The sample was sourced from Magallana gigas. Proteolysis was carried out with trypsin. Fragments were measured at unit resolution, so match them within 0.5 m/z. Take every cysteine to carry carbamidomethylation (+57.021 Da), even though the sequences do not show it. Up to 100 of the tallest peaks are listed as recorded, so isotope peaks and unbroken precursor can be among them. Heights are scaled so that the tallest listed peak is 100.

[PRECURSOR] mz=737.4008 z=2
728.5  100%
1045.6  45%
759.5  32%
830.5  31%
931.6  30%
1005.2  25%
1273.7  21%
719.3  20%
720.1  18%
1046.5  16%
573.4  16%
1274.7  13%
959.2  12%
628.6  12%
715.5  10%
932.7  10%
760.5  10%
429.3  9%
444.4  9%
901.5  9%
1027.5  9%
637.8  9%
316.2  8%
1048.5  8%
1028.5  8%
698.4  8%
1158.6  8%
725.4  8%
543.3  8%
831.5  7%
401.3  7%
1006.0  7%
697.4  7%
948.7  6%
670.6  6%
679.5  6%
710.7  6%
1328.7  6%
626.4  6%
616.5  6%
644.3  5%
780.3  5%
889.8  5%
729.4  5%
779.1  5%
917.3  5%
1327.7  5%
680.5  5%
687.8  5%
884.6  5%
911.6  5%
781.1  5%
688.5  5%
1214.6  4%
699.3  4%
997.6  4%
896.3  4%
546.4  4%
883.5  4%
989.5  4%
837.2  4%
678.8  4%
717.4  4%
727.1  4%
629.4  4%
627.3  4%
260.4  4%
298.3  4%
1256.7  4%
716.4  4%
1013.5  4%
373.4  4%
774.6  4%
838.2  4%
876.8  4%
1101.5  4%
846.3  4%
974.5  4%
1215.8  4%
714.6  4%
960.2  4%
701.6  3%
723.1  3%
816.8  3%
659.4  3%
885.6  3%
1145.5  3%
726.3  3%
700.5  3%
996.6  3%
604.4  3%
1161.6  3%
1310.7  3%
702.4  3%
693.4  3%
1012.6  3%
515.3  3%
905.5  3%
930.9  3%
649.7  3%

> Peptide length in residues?
Residues: 13.

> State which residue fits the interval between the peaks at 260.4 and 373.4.
Peak-to-peak difference 113.0; matches leucine or isoleucine (L/I), residue mass 113.1.

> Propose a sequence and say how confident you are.
VTDLNTAWEALLK [confident]

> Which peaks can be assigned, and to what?
260.4,y2
316.2,b3
373.4,y3
401.3,a4
429.3,b4
444.4,y4
515.3,a5
543.3,b5
573.4,y5
626.4,b6-H2O
628.6,y11-H2O++
644.3,b6
697.4,b7-H2O
698.4,b7-NH3
699.3,b7-NH3 M+1
715.5,b7
716.4,b7 M+1
728.5,precursor-H2O++
759.5,y6
760.5,y6 M+1
830.5,y7
831.5,y7 M+1
883.5,b8-H2O
884.6,b8-NH3
885.6,b8-NH3 M+1
901.5,b8
931.6,y8
932.7,y8 M+1
1012.6,b9-H2O
1013.5,b9-NH3
1027.5,y9-H2O
1045.6,y9
1046.5,y9 M+1
1101.5,b10
1158.6,y10
1214.6,b11
1215.8,b11 M+1
1256.7,y11-NH3
1273.7,y11
1274.7,y11 M+1
1310.7,b12-NH3
1327.7,b12

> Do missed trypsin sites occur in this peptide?
None were missed.

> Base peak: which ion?
That's precursor-H2O++ at m/z 728.5, in other words the whole peptide after loss of water.

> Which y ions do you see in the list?
y2, y3, y4, y5, y6, y7, y8, y9, y10 and y11.